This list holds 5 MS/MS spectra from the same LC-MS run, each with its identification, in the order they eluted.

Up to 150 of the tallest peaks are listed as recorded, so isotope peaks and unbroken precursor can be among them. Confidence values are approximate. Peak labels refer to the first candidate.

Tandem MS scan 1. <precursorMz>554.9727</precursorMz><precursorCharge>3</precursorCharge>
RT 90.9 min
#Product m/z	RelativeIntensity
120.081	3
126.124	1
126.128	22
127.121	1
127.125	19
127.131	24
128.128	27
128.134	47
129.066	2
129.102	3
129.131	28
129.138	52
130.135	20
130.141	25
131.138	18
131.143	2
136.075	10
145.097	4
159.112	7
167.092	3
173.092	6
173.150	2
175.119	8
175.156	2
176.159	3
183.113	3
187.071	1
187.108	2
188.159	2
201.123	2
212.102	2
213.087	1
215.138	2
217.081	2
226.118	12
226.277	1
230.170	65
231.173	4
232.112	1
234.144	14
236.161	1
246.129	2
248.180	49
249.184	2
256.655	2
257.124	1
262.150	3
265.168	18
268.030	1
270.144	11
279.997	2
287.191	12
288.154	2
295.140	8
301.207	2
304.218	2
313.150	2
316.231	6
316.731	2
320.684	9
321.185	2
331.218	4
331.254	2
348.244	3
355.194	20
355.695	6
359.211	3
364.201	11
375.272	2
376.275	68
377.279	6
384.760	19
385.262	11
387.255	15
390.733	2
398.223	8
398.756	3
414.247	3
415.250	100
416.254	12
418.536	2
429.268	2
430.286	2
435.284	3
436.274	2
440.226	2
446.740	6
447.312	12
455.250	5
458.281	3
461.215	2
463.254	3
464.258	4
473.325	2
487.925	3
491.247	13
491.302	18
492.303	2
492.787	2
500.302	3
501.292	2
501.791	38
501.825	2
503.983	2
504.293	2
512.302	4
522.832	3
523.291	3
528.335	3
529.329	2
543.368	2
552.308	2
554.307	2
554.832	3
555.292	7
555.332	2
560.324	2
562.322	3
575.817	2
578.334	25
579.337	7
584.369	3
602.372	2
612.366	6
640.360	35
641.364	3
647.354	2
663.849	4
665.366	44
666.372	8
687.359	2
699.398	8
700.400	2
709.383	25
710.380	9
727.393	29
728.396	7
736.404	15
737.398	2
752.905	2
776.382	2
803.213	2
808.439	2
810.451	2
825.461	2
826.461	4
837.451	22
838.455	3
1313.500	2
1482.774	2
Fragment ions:
126.124: tag reporter
126.128: tag reporter
127.121: tag reporter
127.125: tag reporter
127.131: tag reporter
128.128: tag reporter
128.134: tag reporter
129.131: tag reporter
129.138: tag reporter
130.135: tag reporter
130.141: tag reporter
131.138: tag reporter
131.143: tag reporter
145.097: internal TA-CO
159.112: internal SV-CO
173.092: internal TA
183.113: internal VT-H2O
187.108: internal SV
201.123: internal VT
226.118: internal QP
230.170: whole tag
231.173: whole tag 13C
270.144: internal SVT-H2O
287.191: b1
288.154: internal SVT
295.140: internal PQS-H2O
313.150: internal PQS
376.275: y1
377.279: y1 13C
387.255: a2
398.223: b2-NH3
415.250: b2
416.254: b2 13C
491.302: y2
492.303: y2 13C
512.302: b3
560.324: y3-H2O
578.334: y3
579.337: y3 13C
612.366: a4
640.360: b4
641.364: b4 13C
647.354: y4-H2O
665.366: y4
666.372: y4 13C
699.398: a5
700.400: a5 13C
709.383: b5-H2O
710.380: b5-H2O 13C
727.393: b5
728.396: b5 13C
736.404: y5
826.461: b6
837.451: y6
838.455: y6 13C
What it could be:
1) (+229.16)-GQPQSVTASSDK(+229.16) (confidence 99%)

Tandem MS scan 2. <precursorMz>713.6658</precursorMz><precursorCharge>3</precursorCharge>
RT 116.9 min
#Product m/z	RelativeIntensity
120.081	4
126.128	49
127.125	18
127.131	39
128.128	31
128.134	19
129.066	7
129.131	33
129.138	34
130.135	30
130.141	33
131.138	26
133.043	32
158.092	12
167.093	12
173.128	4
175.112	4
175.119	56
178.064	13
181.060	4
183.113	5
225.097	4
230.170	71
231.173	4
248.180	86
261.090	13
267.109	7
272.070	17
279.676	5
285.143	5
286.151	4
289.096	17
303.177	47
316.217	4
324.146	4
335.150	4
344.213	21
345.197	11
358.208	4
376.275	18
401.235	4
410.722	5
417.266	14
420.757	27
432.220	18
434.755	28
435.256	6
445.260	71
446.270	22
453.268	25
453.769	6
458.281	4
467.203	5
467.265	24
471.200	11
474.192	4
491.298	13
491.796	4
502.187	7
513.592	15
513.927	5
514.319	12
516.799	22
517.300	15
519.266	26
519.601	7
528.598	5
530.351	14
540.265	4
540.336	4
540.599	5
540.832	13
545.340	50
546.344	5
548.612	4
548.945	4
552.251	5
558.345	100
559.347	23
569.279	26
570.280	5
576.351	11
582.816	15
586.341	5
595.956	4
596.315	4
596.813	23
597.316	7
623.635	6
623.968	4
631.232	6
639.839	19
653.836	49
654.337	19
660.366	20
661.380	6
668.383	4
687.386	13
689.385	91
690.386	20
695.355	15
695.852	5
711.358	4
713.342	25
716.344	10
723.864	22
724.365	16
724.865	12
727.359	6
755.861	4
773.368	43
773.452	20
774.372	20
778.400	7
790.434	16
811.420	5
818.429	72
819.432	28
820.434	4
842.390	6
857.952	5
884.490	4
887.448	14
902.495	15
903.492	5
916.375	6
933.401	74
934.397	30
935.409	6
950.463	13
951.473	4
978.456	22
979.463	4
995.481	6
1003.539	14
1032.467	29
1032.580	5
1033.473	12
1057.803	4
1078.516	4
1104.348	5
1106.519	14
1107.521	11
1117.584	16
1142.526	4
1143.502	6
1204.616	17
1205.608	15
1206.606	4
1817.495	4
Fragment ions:
120.081: imm. F
126.128: tag reporter
127.125: tag reporter
127.131: tag reporter
128.128: tag reporter
128.134: tag reporter
129.131: tag reporter
129.138: tag reporter
130.135: tag reporter
130.141: tag reporter
131.138: tag reporter
133.043: imm. C(cam)
158.092: y1-NH3
175.119: y1
230.170: whole tag
231.173: whole tag 13C
261.090: internal ME
267.109: internal HE
285.143: y4²⁺
286.151: y2-NH3
289.096: internal C(+57.02)Q
303.177: y2
316.217: a1
344.213: b1
417.266: a2
432.220: y3
445.260: b2
467.203: y7²⁺
471.200: internal GFHE
502.187: internal C(+57.02)GFH
530.351: a3
540.336: b3-H2O
552.251: y4-NH3
558.345: b3
559.347: b3 13C
569.279: y4
570.280: y4 13C
689.385: b4
690.386: b4 13C
716.344: y5
773.368: y6
774.372: y6 13C
790.434: a5
818.429: b5
819.432: b5 13C
820.434: b5 13C2
916.375: y7-NH3
933.401: y7
934.397: y7 13C
935.409: y7 13C2
950.463: a6
951.473: a6 13C
978.456: b6
979.463: b6 13C
1032.467: y8
1033.473: y8 13C
1078.516: a7
1106.519: b7
1107.521: b7 13C
1143.502: y9-NH3
What it could be:
1) (+229.16)-NTIMEC(+57.02)QVC(+57.02)GFHEQR via the M+1 peak (confidence 99%)

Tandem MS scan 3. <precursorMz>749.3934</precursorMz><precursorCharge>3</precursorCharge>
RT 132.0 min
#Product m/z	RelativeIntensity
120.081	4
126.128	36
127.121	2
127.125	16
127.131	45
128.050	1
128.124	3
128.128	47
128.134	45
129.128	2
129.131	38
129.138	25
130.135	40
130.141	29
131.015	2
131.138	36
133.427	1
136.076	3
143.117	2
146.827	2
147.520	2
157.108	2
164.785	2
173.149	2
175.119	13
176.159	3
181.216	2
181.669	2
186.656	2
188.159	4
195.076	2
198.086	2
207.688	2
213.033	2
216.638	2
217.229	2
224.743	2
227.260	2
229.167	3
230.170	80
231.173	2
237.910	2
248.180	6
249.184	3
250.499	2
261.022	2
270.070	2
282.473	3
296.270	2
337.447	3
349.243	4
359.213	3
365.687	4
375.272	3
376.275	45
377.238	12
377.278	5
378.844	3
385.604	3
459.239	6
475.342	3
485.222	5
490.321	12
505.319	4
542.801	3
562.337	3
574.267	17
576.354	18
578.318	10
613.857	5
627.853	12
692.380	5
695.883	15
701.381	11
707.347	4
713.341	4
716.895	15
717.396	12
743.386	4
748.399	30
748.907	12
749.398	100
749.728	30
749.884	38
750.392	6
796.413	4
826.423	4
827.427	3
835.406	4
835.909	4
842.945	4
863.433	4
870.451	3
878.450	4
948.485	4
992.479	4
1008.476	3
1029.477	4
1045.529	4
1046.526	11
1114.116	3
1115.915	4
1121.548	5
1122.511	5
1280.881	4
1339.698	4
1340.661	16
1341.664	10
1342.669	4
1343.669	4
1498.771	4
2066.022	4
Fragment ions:
126.128: tag reporter
127.121: tag reporter
127.125: tag reporter
127.131: tag reporter
128.124: tag reporter
128.128: tag reporter
128.134: tag reporter
129.128: tag reporter
129.131: tag reporter
129.138: tag reporter
130.135: tag reporter
130.141: tag reporter
131.138: tag reporter
230.170: whole tag
231.173: whole tag 13C
365.687: b4²⁺
376.275: y1
377.278: y1 13C
459.239: b2
505.319: y2
542.801: b7²⁺
574.267: b3
576.354: y3
578.318: b8²⁺
627.853: b9²⁺
692.380: b10²⁺
713.341: b4-NH3
743.386: parent-H2O³⁺
749.398: parent³⁺
749.728: parent³⁺ 13C
826.423: b5-NH3
827.427: b5-NH3 13C
863.433: y6
992.479: y7
1498.771: b11
What it could be:
1) (+229.16)-NDDRLLQAVEN(+0.98)GDAEK(+229.16) (confidence 98%)

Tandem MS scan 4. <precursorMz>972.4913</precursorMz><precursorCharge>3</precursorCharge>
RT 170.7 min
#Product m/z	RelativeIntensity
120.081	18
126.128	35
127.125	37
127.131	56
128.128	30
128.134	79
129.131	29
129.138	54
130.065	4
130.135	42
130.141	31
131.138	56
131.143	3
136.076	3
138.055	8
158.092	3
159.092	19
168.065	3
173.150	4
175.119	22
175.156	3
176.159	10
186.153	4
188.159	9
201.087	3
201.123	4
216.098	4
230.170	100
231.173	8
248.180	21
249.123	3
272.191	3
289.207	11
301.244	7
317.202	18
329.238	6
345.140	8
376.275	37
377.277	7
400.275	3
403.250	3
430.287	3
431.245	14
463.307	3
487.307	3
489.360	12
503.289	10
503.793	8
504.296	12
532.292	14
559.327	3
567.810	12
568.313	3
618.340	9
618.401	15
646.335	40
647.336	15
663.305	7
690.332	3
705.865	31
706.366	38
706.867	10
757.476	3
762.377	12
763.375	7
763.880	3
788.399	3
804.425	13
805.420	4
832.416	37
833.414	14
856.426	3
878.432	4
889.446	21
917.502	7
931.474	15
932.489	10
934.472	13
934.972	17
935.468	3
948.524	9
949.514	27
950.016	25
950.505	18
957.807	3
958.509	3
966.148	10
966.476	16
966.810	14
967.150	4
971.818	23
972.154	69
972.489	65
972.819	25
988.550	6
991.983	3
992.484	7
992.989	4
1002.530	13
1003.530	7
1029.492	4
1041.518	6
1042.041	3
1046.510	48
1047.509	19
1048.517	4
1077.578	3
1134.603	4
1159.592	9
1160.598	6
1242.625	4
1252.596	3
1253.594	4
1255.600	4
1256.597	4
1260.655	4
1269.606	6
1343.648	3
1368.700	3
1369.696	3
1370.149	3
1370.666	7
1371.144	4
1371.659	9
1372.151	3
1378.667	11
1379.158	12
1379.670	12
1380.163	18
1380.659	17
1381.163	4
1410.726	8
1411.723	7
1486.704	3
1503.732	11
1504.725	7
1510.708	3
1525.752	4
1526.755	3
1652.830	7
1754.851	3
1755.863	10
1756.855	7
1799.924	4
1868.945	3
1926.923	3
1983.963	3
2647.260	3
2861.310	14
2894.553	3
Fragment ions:
120.081: imm. F
126.128: tag reporter
127.125: tag reporter
127.131: tag reporter
128.128: tag reporter
128.134: tag reporter
129.131: tag reporter
129.138: tag reporter
130.135: tag reporter
130.141: tag reporter
131.138: tag reporter
131.143: tag reporter
159.092: imm. W
201.087: internal EA
216.098: internal NT
230.170: whole tag
231.173: whole tag 13C
289.207: a1
317.202: b1
345.140: internal TQD
376.275: y1
377.277: y1 13C
403.250: a2
431.245: b2
489.360: y2
503.289: y6²⁺
503.793: y6²⁺ 13C
504.296: a3
532.292: b3
567.810: y7²⁺
568.313: y7²⁺ 13C
618.340: a4
618.401: y3
646.335: b4
647.336: b4 13C
705.865: y9²⁺
706.366: y9²⁺ 13C
706.867: y9²⁺ 13C2
757.476: y4-NH3
804.425: a5
832.416: b5
833.414: b5 13C
917.502: y5-NH3
931.474: b6
934.472: y13²⁺
934.972: y13²⁺ 13C
935.468: y13²⁺ 13C2
966.148: parent-NH3³⁺
966.476: parent-NH3³⁺ 13C
966.810: parent-NH3³⁺ 13C2
967.150: parent-NH3³⁺ 13C3
971.818: parent³⁺
972.154: parent³⁺ 13C
972.489: parent³⁺ 13C2
972.819: parent³⁺ 13C3
988.550: y6-NH3
991.983: y14²⁺
992.484: y14²⁺ 13C
992.989: y14²⁺ 13C2
1029.492: b7-NH3
1041.518: y15²⁺
1046.510: b7
1047.509: b7 13C
1048.517: b7 13C2
1134.603: y7
1159.592: b8
1160.598: b8 13C
1242.625: b9-H2O
1410.726: y9
1411.723: y9 13C
1486.704: b11-NH3
1503.732: b11
1504.725: b11 13C
1525.752: y10
1526.755: y10 13C
1754.851: y12
1755.863: y12 13C
1756.855: y12 13C2
What it could be:
1) (+229.16)-SNTNWVDITQDFEEAC(+57.02)RELK(+229.16) via the M+2 peak (confidence 99%)

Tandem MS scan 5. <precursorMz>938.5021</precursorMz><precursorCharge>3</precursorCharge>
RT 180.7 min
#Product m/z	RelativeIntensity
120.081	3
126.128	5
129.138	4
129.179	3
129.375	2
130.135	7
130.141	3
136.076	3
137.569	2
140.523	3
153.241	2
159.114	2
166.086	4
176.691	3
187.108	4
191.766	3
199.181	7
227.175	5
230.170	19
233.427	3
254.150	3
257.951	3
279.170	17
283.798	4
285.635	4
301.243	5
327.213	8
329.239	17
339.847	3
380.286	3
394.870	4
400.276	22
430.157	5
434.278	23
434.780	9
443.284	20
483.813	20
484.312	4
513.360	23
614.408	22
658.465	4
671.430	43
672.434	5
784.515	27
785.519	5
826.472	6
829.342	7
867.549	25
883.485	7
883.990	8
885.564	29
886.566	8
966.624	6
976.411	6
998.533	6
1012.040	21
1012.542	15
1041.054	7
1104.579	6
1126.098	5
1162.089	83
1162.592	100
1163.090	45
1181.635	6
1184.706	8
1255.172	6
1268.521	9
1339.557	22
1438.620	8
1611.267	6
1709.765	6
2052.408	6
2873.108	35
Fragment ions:
120.081: imm. F
126.128: tag reporter
129.138: tag reporter
130.135: tag reporter
130.141: tag reporter
136.076: imm. Y
166.086: y1
199.181: internal LL-CO
227.175: internal LL
230.170: whole tag
279.170: y2
301.243: a1
329.239: b1
400.276: b2
430.157: internal DQEG
513.360: b3
614.408: b4
671.430: b5
672.434: b5 13C
784.515: b6
785.519: b6 13C
867.549: b7-H2O
883.485: b14²⁺
883.990: b14²⁺ 13C
885.564: b7
886.566: b7 13C
966.624: b8-H2O
1012.040: b16²⁺
1012.542: b16²⁺ 13C
1104.579: b18²⁺
1162.089: b19²⁺
1162.592: b19²⁺ 13C
1163.090: b19²⁺ 13C2
1184.706: b10
What it could be:
1) (+229.16)-VALTGLTVAEYFRDQEGQDVLLF (confidence 99%)

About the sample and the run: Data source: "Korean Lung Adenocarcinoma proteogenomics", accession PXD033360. The sample under study is from Homo sapiens. Sample conditions: material: lung tissue; clinical group: never-smoker lung adenocarcinoma without EGFR or ALK alteration; extract: tryptic peptides, high-pH reversed-phase fraction, global proteome; fraction: 7. Proteolytic enzyme: trypsin. Spectra were recorded on Q Exactive using HCD fragmentation.